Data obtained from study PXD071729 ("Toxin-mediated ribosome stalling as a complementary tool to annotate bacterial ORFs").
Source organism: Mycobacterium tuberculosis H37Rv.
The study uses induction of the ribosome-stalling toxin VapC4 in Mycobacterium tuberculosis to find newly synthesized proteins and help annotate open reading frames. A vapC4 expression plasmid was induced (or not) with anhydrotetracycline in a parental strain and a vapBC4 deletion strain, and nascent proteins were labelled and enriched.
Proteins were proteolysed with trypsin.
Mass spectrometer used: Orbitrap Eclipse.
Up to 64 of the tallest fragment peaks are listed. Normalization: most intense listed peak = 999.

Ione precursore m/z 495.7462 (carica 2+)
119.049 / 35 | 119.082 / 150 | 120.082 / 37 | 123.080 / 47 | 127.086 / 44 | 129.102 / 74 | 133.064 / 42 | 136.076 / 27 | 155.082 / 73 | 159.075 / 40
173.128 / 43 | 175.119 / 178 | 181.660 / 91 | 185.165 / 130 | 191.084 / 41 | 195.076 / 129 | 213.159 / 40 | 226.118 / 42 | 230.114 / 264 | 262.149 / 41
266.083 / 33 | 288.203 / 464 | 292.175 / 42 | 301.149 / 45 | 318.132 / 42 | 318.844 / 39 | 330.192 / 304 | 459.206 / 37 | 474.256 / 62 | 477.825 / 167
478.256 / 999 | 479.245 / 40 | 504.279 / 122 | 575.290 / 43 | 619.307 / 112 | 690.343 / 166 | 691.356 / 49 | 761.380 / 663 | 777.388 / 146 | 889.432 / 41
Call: TQAADTDIR, probability 0.99
Modifications: none; Calculated mass: 989.4778 Da; Precursor error: +0.1 ppm; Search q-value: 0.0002; Organism: Mycobacterium tuberculosis; Precursor neutral mass: 989.478 Da; Order taken from the database: T6-D7
Peaks accounted for: y(1) at 175.119, b(2) at 230.114, y(2) at 288.203, b(3) at 301.149, y(4) at 504.279, y(5) at 619.307, y(6) at 690.343, y(7) at 761.380, y(8) at 889.432